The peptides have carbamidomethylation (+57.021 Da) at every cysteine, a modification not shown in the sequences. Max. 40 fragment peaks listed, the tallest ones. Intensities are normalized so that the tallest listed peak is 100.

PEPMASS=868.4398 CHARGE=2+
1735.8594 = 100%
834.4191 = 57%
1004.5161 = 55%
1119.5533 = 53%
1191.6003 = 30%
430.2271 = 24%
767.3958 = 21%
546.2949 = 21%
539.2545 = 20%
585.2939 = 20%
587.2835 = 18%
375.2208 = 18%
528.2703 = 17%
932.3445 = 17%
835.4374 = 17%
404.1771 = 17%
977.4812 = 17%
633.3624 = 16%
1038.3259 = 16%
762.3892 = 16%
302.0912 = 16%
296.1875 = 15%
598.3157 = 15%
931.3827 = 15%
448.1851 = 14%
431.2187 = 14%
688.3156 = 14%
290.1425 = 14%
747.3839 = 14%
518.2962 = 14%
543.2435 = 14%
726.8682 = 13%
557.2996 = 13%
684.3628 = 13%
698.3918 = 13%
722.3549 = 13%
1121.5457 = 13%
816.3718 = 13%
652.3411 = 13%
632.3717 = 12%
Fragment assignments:
ion	m/z
y3	375.2208
y5	632.3717
y6	747.3839
y7	834.4191
y9	1004.5161
y10	1119.5533
y12^2+	652.3411
b5	546.2949
y11-NH3^2+	587.2835
a5	518.2962
Proposed peptide: GFLDLADGISDEKLDK - confident
Modified residues: none; Chemical formula: C76H122N18O28; Calculated monoisotopic mass: 1734.8676 Da; Error: -1.5 ppm; Bond coverage: 8 of 15; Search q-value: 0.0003; Source protein: long-chain-fatty-acid--CoA ligase (Acsbg3, Q08EE8); Protein's organism: Mus musculus; Observed mass: 1734.865 Da

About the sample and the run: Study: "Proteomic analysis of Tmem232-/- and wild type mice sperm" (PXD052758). The biological source of the sample is Mus musculus. Sample details: material: sperm from caudal epididymis; time: 8 weeks old; multiplexed genotypes: Tmem232 knockout and wild type. Cleavage enzyme: trypsin. Spectra from timsTOF Pro. The peak lists were processed by MaxQuant, which moves fragments of known charge to their 1+ m/z.